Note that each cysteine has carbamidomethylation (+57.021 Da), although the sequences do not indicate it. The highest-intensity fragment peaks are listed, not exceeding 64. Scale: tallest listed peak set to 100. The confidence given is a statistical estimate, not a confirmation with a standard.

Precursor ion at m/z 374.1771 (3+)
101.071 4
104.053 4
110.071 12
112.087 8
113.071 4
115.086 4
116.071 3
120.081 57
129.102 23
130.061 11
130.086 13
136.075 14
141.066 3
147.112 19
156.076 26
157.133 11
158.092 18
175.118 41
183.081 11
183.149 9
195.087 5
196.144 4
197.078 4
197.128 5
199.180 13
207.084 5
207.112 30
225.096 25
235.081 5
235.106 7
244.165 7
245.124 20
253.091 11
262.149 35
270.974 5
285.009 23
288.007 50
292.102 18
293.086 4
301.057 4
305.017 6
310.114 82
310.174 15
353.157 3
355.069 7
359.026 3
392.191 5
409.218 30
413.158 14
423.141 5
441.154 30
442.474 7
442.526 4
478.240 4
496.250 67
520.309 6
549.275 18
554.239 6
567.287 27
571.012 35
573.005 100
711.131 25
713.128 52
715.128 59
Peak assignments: 175.12: y_1, 262.15: y_2, 409.22: y_3, 496.25: y_4, 567.29: y_5, 253.09: b_2, 310.11: b_3, 441.15: b_4, 554.24: b_5, 158.09: y_1-NH3, 245.12: y_2-NH3, 392.19: y_3-NH3, 478.24: y_4-H2O, 549.28: y_5-H2O, 235.08: b_2-H2O, 292.10: b_3-H2O, 293.09: b_3-NH3, 423.14: b_4-H2O, 225.10: a_2, 413.16: a_4, 195.09: int HG, 207.11: int SF-CO, 235.11: int SF, 104.05: imm. M, 110.07: imm. H, 112.09: imm. R-NH3, 120.08: imm. F
What it could be: {"N(+0.98)HGMIASFSR": "99%"}
Share of listed intensity explained: 50%
Bonds covered: 8 of 9
Precursor neutral mass: 1119.509 Da

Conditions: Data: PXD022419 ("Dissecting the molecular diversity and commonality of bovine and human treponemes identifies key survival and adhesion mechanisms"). Conditions of this sample: material: cell pellet. The digesting enzyme was trypsin. Acquisition was done on Q Exactive.